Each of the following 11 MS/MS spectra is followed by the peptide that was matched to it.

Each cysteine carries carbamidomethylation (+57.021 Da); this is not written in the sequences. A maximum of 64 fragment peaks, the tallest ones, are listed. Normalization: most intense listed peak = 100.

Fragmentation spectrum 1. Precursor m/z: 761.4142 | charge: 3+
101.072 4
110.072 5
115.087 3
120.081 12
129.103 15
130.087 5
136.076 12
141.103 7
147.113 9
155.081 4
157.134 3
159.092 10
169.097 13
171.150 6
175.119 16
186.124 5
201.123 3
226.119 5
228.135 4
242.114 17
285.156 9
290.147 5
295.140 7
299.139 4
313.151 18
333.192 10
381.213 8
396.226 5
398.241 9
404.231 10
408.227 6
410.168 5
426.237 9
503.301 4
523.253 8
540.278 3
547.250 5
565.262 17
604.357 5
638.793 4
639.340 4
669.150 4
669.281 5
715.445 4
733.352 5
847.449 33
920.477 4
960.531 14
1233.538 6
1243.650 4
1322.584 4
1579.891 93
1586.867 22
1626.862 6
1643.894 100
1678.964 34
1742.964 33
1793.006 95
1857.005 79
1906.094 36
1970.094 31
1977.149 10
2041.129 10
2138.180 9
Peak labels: y1 = 175.119, y6 = 715.445, y14 = 1586.867, y15 = 1643.894, y16 = 1742.964, y17 = 1857.005, y18 = 1970.094, y19 = 2041.129, y20 = 2138.180, b3 = 242.114, b4 = 313.151, b5 = 426.237, b6 = 540.278, y15-CH4SO = 1579.891, y15-NH3 = 1626.862, y16-CH4SO = 1678.964, y17-CH4SO = 1793.006, y18-CH4SO = 1906.094, b4-H2O = 295.140, b5-H2O = 408.227, b6-NH3 = 523.253, a4 = 285.156, a5 = 398.241, internal-PA-CO = 141.103, internal-GP = 155.081, internal-PA = 169.097, internal-TV = 201.123, internal-GPA = 226.119, internal-LN = 228.135, internal-PALN = 396.226, Imm-Q = 101.072
Rank 1: SGPALNVGPIATAM(+15.99)RDTVQVLR (fairly confident, 90%)
Mods: oxidation on M14
Molecular formula: C97H168N30O31S
Precursor mass error: -0.2 ppm
Intensity explained: 73%
Source protein: Kinesin-like protein (Tb10.61.1750, Q388B7)
Species: Trypanosoma brucei
Observed mass: 2281.221 Da
Order not shown by the fragments: S1-G2, P9-D16, T17-L21

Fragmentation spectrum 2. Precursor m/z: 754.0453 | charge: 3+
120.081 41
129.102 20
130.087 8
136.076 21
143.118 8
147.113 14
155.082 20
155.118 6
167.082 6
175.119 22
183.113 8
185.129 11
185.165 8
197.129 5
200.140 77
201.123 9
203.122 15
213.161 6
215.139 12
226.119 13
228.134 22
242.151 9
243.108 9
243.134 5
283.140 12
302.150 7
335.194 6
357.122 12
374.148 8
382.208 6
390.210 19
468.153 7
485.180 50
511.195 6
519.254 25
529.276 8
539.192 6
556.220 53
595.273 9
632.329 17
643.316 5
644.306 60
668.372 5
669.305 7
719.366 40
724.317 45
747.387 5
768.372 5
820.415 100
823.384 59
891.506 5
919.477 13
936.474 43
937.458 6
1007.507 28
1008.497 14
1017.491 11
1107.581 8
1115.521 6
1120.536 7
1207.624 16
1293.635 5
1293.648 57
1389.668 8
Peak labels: y1 = 175.119, y3 = 390.210, y4 = 519.254, y5 = 632.329, y6 = 719.366, y7 = 820.415, y8 = 919.477, b2 = 228.134, b4 = 382.208, y20-NH3²⁺ = 1008.497, a2 = 200.140, internal-PGA = 226.119, internal-PGAG = 283.140, internal-PGAGVF = 529.276, Imm-F = 120.081
Rank 1: NIPGAGVFDPTASNVTSLESQR (fairly confident, 90%)
Mods: none
Molecular formula: C96H154N28O35
Precursor mass error: +0.4 ppm
Intensity explained: 36%
Source protein: Cyclic nucleotide-binding domain-containing protein (Tb03.48K5.800, Q582N5)
Species: Trypanosoma brucei
Observed mass: 2259.114 Da
Order not shown by the fragments: N1-I2, P3-G4, A5-N14, S20-Q21

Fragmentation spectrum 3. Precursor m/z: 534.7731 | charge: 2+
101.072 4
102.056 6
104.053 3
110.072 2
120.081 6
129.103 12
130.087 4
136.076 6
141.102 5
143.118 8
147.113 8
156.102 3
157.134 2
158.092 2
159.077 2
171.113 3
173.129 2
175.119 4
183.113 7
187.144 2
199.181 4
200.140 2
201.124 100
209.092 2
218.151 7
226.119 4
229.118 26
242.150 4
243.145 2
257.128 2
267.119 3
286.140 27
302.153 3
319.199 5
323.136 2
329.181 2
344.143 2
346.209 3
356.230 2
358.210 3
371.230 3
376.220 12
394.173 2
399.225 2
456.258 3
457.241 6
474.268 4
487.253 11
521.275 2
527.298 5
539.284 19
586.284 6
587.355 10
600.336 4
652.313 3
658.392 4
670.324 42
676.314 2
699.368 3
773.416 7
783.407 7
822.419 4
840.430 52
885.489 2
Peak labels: y1 = 147.113, y2 = 218.151, y3 = 319.199, y4 = 376.220, y5 = 539.284, y6 = 670.324, y7 = 783.407, y8 = 840.430, b2 = 229.118, b3 = 286.140, b4 = 399.225, y1-H2O = 129.103, y1-NH3 = 130.087, y2-H2O = 200.140, y4-H2O = 358.210, y5-H2O = 521.275, y6-H2O = 652.313, y8-H2O = 822.419, a2 = 201.124, a4 = 371.230, internal-LG-CO = 143.118, internal-GT = 159.077, internal-LG = 171.113, internal-GIM = 302.153, Imm-M = 104.053, Imm-Y = 136.076
Rank 1: DLGIMYGTAK (confident, 99%)
Mods: none
Molecular formula: C47H77N11O15S
Precursor mass error: -0.5 ppm
Intensity explained: 71%
Source protein: ATP synthase subunit alpha, mitochondrial (Tb427.07.7420, Q9GS23)
Species: Trypanosoma brucei
Observed mass: 1067.532 Da
Order not shown by the fragments: D1-L2

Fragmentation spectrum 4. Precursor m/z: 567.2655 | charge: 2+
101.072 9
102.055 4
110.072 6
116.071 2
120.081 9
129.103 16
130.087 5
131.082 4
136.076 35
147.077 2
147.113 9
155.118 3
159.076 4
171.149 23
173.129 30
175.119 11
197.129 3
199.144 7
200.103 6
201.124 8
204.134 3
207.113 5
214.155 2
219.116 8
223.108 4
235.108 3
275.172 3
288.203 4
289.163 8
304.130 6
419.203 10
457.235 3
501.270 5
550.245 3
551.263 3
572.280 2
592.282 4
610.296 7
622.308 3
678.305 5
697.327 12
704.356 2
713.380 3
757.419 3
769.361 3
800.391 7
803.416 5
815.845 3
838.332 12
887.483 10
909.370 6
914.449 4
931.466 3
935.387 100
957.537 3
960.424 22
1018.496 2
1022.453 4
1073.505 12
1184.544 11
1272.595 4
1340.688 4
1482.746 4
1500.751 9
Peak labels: y1 = 147.113, y4 = 550.245, y5 = 678.305, y6 = 838.332, y7 = 935.387, b2 = 199.144, y1-H2O = 129.103, y1-NH3 = 130.087, a2 = 171.149, Imm-Q = 101.072
Rank 1: VVPCQCGWK (confident, 99%)
Mods: only the fixed ones
Molecular formula: C49H76N14O13S2
Precursor mass error: +0.6 ppm
Intensity explained: 35%
Source protein: Uncharacterized protein (Tb07.10C21.500, Q582G8)
Species: Trypanosoma brucei
Observed mass: 1132.516 Da
Order not shown by the fragments: C6-W8

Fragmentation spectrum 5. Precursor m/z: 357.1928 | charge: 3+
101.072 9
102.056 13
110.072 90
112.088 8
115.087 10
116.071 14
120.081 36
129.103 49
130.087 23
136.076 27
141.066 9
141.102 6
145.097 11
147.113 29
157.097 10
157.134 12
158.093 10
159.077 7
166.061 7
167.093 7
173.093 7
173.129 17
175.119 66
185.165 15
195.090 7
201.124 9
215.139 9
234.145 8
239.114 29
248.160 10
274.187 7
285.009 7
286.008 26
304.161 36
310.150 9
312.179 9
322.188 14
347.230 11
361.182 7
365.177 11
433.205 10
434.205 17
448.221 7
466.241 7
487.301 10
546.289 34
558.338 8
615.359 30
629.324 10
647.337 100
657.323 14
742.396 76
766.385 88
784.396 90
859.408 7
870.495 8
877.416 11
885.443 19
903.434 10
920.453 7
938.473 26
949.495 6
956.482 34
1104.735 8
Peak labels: y1 = 175.119, y2 = 304.161, y3 = 433.205, y4 = 546.289, y5 = 647.337, y6 = 784.396, y7 = 885.443, y8 = 956.482, y1-NH3 = 158.093, y5-H2O = 629.324, y6-H2O = 766.385, y8-H2O = 938.473, a2 = 157.134, internal-AT-CO = 145.097, internal-AT = 173.093, internal-TL = 215.139, internal-TH = 239.114, internal-ATH = 310.150, Imm-E = 102.056, Imm-H = 110.072, Imm-R-NH3 = 112.088
Rank 1: IATHTLEER (confident, 99%)
Mods: none
Molecular formula: C45H76N14O16
Precursor mass error: +0.2 ppm
Intensity explained: 53%
Source protein: Dynein heavy chain, putative (Tb08.28L1.260, Q57YY8)
Species: Trypanosoma brucei
Observed mass: 1068.557 Da
Order not shown by the fragments: none

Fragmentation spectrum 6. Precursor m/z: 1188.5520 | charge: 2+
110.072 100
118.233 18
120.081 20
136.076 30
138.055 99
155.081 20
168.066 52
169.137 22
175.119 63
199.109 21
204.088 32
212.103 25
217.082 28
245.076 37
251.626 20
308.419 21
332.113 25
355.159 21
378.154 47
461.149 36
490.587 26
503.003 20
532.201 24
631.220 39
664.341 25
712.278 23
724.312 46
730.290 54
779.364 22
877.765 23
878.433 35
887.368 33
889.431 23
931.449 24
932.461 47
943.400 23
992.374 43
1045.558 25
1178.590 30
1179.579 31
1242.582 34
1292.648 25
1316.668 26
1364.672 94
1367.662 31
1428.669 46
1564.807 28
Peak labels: y1 = 175.119, y5 = 724.312, y6 = 887.368, y9 = 1242.582, y11 = 1428.669, b2 = 217.082, b3 = 332.113, b4 = 461.149, y9-CH4SO = 1178.590, y13-CH4SO = 1564.807, b6-H2O = 631.220, b7-H2O = 730.290, Imm-Y = 136.076
Rank 1: DTDESTVTVSVLEIYCEM(+15.99)IR (fairly confident, 90%)
Mods: oxidation on M18
Molecular formula: C99H162N24O39S2
Precursor mass error: +0.9 ppm
Intensity explained: 30%
Source protein: Kinesin-like protein (Tb10.61.1750, Q388B7)
Species: Trypanosoma brucei
Observed mass: 2375.089 Da
Order not shown by the fragments: D1-T2, S5-V9, S10-V11, L12-I14, C16-I19

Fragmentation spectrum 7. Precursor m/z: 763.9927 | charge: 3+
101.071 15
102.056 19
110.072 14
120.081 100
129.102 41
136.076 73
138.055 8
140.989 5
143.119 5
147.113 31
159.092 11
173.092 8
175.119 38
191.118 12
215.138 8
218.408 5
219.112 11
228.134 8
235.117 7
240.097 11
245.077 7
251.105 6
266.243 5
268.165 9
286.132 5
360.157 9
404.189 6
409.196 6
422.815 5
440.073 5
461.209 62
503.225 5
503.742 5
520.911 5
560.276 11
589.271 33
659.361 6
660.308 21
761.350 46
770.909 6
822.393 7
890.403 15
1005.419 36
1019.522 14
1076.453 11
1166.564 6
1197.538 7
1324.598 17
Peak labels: y1 = 175.119, y4 = 404.189, y5 = 461.209, y6 = 589.271, y7 = 660.308, y8 = 761.350, y9 = 890.403, y10 = 1005.419, y11 = 1076.453, y6-H2O²⁺ = 286.132, internal-AT = 173.092, internal-TL = 215.138, internal-DE = 245.077, Imm-Q = 101.071, Imm-E = 102.056, Imm-F = 120.081, Imm-Y = 136.076
Rank 1: GSFGCATLYEQADETAQGGGDR (fairly confident, 90%)
Mods: only the fixed ones
Molecular formula: C93H140N28O38S
Precursor mass error: -1.8 ppm
Intensity explained: 62%
Source protein: non-specific serine/threonine protein kinase (25N14.205, Q586J4)
Species: Trypanosoma brucei
Observed mass: 2288.956 Da
Order not shown by the fragments: G1-Q11, G19-D21

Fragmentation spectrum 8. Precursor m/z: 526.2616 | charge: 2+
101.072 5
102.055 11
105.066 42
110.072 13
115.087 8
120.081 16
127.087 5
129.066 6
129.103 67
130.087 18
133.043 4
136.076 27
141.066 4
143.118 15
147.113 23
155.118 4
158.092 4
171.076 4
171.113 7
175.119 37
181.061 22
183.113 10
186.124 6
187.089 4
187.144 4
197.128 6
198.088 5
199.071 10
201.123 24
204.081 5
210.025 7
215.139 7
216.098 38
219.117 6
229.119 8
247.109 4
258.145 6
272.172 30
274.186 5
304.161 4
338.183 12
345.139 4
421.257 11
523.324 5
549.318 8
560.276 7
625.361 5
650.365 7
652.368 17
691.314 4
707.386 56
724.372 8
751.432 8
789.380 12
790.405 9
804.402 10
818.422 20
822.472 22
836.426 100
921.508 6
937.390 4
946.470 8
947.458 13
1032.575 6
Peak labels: y1 = 175.119, y2 = 274.186, y3 = 421.257, y4 = 549.318, y5 = 650.365, y6 = 707.386, y7 = 836.426, b2 = 216.098, b3 = 345.139, y1-NH3 = 158.092, y7-H2O = 818.422, y8-H2O = 946.470, y8-NH3 = 947.458, b2-H2O = 198.088, b2-NH3 = 199.071, Imm-Q = 101.072, Imm-E = 102.055, Imm-F = 120.081
Rank 1: SQEGTQFVR (confident, 99%)
Mods: none
Molecular formula: C44H70N14O16
Precursor mass error: -0.7 ppm
Intensity explained: 40%
Source protein: Eukaryotic peptide chain release factor subunit 1 (ERF1, Q9NAX8)
Species: Trypanosoma brucei
Observed mass: 1050.509 Da
Order not shown by the fragments: S1-Q2

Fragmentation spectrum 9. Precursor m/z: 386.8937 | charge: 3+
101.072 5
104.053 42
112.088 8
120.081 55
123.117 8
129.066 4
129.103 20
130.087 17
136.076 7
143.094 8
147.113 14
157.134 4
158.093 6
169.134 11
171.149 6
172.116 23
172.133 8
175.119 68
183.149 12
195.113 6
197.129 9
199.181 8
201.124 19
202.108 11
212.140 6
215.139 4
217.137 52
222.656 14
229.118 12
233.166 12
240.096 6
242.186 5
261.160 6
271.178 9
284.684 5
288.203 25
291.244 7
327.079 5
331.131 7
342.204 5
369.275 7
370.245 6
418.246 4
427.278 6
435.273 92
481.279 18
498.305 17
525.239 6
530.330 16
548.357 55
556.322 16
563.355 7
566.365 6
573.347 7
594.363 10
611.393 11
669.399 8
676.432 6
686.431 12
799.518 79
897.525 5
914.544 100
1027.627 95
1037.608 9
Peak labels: y1 = 175.119, y3²⁺ = 222.656, y4 = 573.347, y5 = 686.431, y6 = 799.518, y7 = 914.544, y8 = 1027.627, y1-NH3 = 158.093, y3-NH3 = 427.278, y4-NH3 = 556.322, y5-NH3 = 669.399, y7-NH3 = 897.525, a2 = 217.137, internal-LD-CO = 201.124, internal-LD = 229.118, internal-LDL = 342.204, Imm-M = 104.053, Imm-R-NH3 = 112.088
Rank 1: MLDLIELRR (confident, 99%)
Mods: none
Molecular formula: C50H91N15O14S
Precursor mass error: +0.2 ppm
Intensity explained: 48%
Source protein: MIF4G domain-containing protein (Tb08.4A8.520, Q57UX0)
Species: Trypanosoma brucei
Observed mass: 1157.659 Da
Order not shown by the fragments: L7-R8

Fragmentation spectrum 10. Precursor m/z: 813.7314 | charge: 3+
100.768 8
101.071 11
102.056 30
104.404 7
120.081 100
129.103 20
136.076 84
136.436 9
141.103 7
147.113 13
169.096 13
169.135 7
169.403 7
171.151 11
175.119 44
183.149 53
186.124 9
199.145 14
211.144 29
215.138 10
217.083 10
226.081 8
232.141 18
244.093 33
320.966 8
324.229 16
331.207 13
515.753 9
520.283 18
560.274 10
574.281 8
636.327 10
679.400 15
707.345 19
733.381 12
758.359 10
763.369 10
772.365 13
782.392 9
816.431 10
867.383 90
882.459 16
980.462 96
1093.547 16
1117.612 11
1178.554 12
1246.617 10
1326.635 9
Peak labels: y1 = 175.119, y2 = 232.141, y3 = 331.207, y5 = 560.274, y6 = 707.345, y7 = 867.383, y8 = 980.462, y9 = 1093.547, b2 = 199.145, a2 = 171.151, internal-QD = 244.093, Imm-Q = 101.071, Imm-F = 120.081
Rank 1: VVTAMNMSGVQDLLLCFNDVGR (fairly confident, 90%)
Mods: only the fixed ones
Molecular formula: C103H171N29O33S3
Precursor mass error: -1.3 ppm
Intensity explained: 47%
Source protein: Leucine-rich repeat protein (LRRP) (Tb07.27M11.750, Q57WQ7)
Species: Trypanosoma brucei
Observed mass: 2438.172 Da
Order not shown by the fragments: T3-L13, N18-D19

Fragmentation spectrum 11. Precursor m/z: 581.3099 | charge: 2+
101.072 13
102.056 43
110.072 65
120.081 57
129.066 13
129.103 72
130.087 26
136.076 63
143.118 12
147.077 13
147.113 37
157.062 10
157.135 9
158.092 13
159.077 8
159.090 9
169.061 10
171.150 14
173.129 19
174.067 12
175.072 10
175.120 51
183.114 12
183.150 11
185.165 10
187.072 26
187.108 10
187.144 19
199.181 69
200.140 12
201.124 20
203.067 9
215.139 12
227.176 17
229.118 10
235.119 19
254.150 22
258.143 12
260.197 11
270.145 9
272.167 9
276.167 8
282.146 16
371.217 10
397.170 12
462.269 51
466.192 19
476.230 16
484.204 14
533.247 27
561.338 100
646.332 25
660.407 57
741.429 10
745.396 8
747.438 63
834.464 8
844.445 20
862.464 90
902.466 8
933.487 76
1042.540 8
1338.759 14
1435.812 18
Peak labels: y1 = 175.120, y2 = 276.167, y4 = 462.269, y5 = 561.338, y6 = 660.407, y7 = 747.438, y8 = 862.464, b2 = 187.072, y1-NH3 = 158.092, y5-H2O²⁺ = 272.167, b2-H2O = 169.061, b3-H2O = 282.146, b4-H2O = 397.170, b5-H2O = 484.204, a1 = 102.056, a2 = 159.077
Rank 1: EGIDSVVSVTR (confident, 99%)
Mods: none
Molecular formula: C48H84N14O19
Precursor mass error: +1.3 ppm
Intensity explained: 36%
Source protein: Uncharacterized protein (Tb11.01.7620, Q381I8)
Species: Trypanosoma brucei
Observed mass: 1160.605 Da
Order not shown by the fragments: E1-G2, S8-V9

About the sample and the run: This one is from Trypanosoma brucei. Digestion: trypsin. Instrument = Q Exactive. Peaks come from MaxQuant's processed lists, in which most multiply charged fragments are given as 1+.